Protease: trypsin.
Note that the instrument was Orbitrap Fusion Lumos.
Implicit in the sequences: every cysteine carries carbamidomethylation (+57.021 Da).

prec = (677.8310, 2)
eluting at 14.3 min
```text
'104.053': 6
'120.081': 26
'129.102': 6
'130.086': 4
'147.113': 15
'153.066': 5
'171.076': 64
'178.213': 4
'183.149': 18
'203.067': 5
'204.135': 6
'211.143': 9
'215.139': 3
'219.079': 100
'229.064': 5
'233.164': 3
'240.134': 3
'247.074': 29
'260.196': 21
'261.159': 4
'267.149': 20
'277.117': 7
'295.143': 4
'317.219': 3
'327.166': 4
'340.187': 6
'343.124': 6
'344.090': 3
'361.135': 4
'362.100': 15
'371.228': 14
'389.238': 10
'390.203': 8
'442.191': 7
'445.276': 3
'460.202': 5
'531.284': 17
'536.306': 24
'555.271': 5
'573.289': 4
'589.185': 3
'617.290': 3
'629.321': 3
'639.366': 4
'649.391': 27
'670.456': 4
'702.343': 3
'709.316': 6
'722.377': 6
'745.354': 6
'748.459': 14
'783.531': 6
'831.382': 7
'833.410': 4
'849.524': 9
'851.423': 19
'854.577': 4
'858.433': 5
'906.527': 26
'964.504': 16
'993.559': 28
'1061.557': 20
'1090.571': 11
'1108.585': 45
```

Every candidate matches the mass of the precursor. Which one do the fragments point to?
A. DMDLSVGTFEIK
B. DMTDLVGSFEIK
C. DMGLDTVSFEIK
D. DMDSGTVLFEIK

The answer is D. Matches (b and y ions) = 8 for A, 6 for B, 6 for C and 11 for D.

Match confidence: 99%
Fragment assignments: 219.079 -> a2, 1108.585 -> y10, 247.074 -> b2, 993.559 -> y9, 649.391 -> y5, 120.081 -> imm(F), 906.527 -> y8, 536.306 -> y4, 260.196 -> y2, 362.100 -> b3, 147.113 -> y1, 748.459 -> y6, 371.228 -> y3-H2O, 1090.571 -> y10-H2O, 389.238 -> y3, 390.203 -> internal-LFE, 277.117 -> internal-FE, 104.053 -> imm(M), 129.102 -> y1-H2O, 203.067 -> internal-DS, 229.064 -> b2-H2O, 130.086 -> y1-NH3, 261.159 -> internal-LF, 361.135 -> internal-DSGT, 589.185 -> b6-H2O, 344.090 -> b3-H2O, 233.164 -> internal-LF-CO